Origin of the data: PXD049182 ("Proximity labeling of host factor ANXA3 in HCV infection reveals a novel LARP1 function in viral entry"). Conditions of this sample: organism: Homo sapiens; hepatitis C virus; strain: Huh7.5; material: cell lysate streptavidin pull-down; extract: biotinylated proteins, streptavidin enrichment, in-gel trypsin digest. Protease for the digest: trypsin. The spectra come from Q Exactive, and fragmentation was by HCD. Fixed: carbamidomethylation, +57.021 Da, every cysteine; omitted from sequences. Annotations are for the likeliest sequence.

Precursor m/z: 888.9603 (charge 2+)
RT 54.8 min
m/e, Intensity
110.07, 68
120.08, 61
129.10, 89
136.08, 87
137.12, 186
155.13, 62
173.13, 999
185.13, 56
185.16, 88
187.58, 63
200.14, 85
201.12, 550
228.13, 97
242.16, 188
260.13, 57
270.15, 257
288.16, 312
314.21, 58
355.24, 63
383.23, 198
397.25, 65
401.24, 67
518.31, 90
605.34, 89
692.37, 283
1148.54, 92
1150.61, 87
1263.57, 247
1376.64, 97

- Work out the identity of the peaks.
  Imm-Y (136.08); y1-18 (137.12); y1 (155.13); a2 (173.13); b2 (201.12); y2 (242.16); b3-18 (270.15); b3 (288.16); int(SLL) (314.21); y3 (355.24); b4-18 (383.23); b4 (401.24); y4 (518.31); y5 (605.34); y6 (692.37); y11 (1263.57)

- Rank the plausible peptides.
  - TVSLLDENNVSSYLSK[Label:13C(6)15N(2)], probability 99%

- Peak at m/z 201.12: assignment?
  Peak at m/z 201.12, assigned b2: the first 2 residues (TV), charge 1+.